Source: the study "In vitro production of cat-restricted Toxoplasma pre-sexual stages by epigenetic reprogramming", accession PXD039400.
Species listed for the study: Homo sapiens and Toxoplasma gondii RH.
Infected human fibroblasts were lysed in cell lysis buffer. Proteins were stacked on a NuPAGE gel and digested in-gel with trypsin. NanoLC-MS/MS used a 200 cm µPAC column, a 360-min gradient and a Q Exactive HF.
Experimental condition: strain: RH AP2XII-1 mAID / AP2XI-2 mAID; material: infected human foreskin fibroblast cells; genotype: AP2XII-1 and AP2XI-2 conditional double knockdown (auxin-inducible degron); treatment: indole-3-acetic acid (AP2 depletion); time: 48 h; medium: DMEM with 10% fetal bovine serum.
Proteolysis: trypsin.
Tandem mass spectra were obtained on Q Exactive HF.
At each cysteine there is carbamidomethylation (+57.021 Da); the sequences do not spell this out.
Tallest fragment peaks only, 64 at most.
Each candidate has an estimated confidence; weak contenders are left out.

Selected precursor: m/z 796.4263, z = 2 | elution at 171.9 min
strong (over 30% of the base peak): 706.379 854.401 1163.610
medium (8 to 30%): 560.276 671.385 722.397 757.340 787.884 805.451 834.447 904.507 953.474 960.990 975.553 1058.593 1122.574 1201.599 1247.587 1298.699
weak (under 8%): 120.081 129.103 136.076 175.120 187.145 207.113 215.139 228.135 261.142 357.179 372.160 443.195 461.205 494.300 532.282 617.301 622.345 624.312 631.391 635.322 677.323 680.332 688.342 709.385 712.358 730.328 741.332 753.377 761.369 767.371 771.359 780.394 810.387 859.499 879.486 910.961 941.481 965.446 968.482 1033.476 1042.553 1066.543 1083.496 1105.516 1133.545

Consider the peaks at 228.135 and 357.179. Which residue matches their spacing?
The observed gap, 129.044, agrees with the residue mass of glutamate (E), 129.043.

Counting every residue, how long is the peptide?
The peptide is 15 residues long.

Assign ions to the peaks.
494.300 y4 | 706.379 y6 +PD | 805.451 y7 +V | 904.507 y8 +V | 975.553 y9 +A | 1122.574 y10 +M[Oxidation] | 228.135 b3 +AGV | 357.179 b4 +E | 617.301 b6 +LM[Oxidation] | 688.342 b7 +A | 129.103 y1-H2O | 1058.593 y10-CH4SO | 461.205 internal ELM[Oxidation]A | 560.276 internal PDTFV | 120.081 F immonium

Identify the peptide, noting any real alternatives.
AGVELM[Oxidation]AVVPDTFVK
Confidence: 0.99

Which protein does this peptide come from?
Immune mapped protein 2 N-terminal domain-containing protein (BN1205_066910, A0A125YIU5, Toxoplasma gondii), residues 272 to 286.

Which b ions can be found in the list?
b3, b4, b6 and b7.